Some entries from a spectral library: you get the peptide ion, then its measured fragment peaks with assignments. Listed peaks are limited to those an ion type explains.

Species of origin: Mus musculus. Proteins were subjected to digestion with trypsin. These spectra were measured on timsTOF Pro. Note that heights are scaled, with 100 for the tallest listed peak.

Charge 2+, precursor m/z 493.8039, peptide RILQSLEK
	(986.60,100) prec
	(598.37,57) b5
	(683.45,47) a6
	(840.49,41) b7
	(711.45,39) b6
	(812.50,35) a7
	(511.33,23) b4
	(580.35,22) b5-H2O
	(570.37,21) a5
	(383.28,9) b3
	(484.80,6) prec-H2O^2
	(476.27,6) y4
	(483.34,5) a4
	(694.42,5) b6-NH3
	(823.47,5) b7-NH3
	(581.34,4) b5-NH3
	(258.15,4) y2-H2O
	(355.28,4) a3
	(717.41,3) y6
	(276.15,3) y2
	(830.50,2) y7
	(693.44,2) b6-H2O
	(604.33,2) y5
	(587.30,2) y5-NH3
	(270.19,2) b2
	(389.24,1) y3
	(366.25,1) b3-NH3
Confidence: confident, 99%